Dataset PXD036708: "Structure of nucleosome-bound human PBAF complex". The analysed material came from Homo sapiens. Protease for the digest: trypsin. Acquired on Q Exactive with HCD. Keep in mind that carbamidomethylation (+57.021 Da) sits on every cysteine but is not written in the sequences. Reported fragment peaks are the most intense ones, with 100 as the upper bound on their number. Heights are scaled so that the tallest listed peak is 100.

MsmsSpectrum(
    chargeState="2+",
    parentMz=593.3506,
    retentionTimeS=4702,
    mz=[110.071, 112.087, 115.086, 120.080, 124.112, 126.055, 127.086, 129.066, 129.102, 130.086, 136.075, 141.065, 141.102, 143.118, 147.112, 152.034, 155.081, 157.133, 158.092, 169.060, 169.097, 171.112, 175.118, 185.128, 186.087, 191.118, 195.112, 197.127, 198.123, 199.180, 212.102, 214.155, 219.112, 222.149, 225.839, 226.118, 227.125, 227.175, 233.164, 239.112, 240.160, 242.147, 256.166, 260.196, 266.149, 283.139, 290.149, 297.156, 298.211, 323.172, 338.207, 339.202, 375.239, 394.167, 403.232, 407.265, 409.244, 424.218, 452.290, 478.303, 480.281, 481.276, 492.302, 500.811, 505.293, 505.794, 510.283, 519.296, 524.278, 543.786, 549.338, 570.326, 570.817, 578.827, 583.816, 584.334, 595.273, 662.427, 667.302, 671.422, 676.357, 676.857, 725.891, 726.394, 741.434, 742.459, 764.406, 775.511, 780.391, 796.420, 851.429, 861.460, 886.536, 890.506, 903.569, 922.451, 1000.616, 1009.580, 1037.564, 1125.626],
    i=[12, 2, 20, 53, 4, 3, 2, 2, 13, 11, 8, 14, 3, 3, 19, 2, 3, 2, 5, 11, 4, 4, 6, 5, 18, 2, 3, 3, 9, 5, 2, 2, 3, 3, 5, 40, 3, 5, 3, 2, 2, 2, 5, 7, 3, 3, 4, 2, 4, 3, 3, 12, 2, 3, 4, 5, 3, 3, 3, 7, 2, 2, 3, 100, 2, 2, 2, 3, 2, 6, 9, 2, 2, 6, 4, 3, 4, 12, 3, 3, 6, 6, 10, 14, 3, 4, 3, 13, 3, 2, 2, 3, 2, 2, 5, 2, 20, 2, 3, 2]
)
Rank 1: ANPQLLAAFIK
Assignment confidence: confident
Alternative assignments: nothing close
Calculated mass: 1184.6917 Da; Bonds covered: 9 of 10; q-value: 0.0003; Protein's organism: Homo sapiens
Fragment assignments:
147.112 y1
260.196 y2
407.265 y3
478.303 y4
549.338 y5
662.427 y6
775.511 y7
903.569 y8
452.290 y8^2+
1000.616 y9
500.811 y9^2+
186.087 b2
283.139 b3
524.278 b5
129.102 y1-18
130.086 y1-17
886.536 y8-17
492.302 y9-17^2+
169.060 b2-17
394.167 b4-17
158.092 a2
157.133 int. LA-28
185.128 int. LA
191.118 int. AF-28
198.123 int. PQ-28
199.180 int. LL-28
212.102 int. NP
214.155 int. QL-28
219.112 int. AF
226.118 int. PQ
227.175 int. LL
242.147 int. QL
256.166 int. LAA
290.149 int. AAF
298.211 int. LLA
339.202 int. PQL
403.232 int. LAAF
120.080 Imm-F